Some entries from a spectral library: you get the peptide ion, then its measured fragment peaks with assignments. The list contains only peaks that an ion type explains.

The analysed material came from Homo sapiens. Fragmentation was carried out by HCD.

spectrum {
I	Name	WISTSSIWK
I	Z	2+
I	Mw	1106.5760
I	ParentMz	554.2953
84.081  10 "immonium K-17"
86.097  67 "immonium L/I"
129.103  14 "y1-18"
130.086  3 "y1-17"
147.113  15 "y1"
159.092  53 "immonium W"
173.129  13 "internal-IS-28"
201.123  8 "internal-IS"
272.176  100 "a2"
300.171  8 "b2"
333.192  29 "y2"
363.148  3 "internal-STSS"
446.276  2 "y3"
533.305  4 "y4"
620.340  4 "y5"
662.317  3 "b6"
721.390  12 "y6"
808.418  82 "y7"
921.507  17 "y8"
}
Probability: 99%